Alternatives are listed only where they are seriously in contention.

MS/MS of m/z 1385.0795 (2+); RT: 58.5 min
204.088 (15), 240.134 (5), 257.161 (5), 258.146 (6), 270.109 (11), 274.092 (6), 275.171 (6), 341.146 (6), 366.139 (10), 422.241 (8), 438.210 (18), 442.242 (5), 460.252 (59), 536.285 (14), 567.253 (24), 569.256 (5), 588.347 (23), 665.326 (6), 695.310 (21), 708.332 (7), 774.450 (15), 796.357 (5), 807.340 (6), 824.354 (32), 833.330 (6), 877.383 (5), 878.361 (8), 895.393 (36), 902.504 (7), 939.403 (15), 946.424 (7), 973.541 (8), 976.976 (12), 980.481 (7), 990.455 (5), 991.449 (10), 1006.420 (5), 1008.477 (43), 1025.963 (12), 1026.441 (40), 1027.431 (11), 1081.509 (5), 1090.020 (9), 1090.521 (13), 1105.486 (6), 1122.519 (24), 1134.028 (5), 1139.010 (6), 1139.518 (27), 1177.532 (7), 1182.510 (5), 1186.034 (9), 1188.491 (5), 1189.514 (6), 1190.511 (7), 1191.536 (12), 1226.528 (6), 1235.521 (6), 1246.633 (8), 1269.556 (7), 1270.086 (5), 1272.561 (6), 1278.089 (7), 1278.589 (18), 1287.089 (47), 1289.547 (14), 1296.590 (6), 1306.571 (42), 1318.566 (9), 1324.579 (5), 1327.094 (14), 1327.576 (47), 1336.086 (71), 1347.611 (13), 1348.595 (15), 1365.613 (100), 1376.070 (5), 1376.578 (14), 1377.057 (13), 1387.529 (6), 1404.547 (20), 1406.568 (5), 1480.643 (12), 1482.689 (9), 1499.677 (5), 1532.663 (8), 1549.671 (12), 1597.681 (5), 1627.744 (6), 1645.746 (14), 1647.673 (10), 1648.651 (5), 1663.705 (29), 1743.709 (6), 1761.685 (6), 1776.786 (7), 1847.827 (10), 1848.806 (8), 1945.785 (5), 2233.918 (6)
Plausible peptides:
#1 NSVHEQEAINS(+79.97)DPELSNC(+57.02)ENFQK - very strong
Modifications: phosphorylation on S11 and carbamidomethylation on C18; Calculated mass: 2768.1385 Da; Error: +2.1 ppm; Bonds covered: 16 of 22; Neutral mass: 2768.144 Da; Residues the ladder does not order: N1-H4, P13-E14, N17-C18, Q22-K23
Marked peaks: y2-H2O 257.161, y2-NH3 258.146, y2 275.171, y3 422.241, b4 438.210, y4 536.285, b5 567.253, y5 665.326, b6 695.310, a7 796.357, b7 824.354, b8-H2O 877.383, b8-NH3 878.361, b8 895.393, y7 939.403, a9 980.481, b9-NH3 991.449, b9 1008.477, y8 1026.441, b10-NH3 1105.486, b10 1122.519, y9 1139.518, b11-H3PO4 1191.536, b12-H3PO4 1306.571, p-H3PO4 2+ 1336.086, y11-H2O 1347.611, y11-NH3 1348.595, y11 1365.613, p-H2O 2+ 1376.070, p-NH3 2+ 1376.578, b12-NH3 1387.529, b12 1404.547, y12 1480.643, b14-H3PO4 1532.663, y13-H3PO4 1549.671, b15-H3PO4 1645.746, y14-H3PO4 1663.705, y14 1761.685, y15-H3PO4 1776.786, y16-H3PO4 1847.827

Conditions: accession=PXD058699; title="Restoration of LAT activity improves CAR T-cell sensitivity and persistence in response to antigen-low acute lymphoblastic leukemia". The sample derives from Homo sapiens. Conditions of this sample: strain: Jurkat (CD22BBz CAR clone) co-incubated with NALM6; material: cells; time: 15 min co-incubation; extract: phosphopeptides (TiO2 and Fe-NTA enrichment); fraction: high pH fraction 6. The enzyme used for digestion was trypsin. Fragmentation: HCD; instrument: Q Exactive HF-X.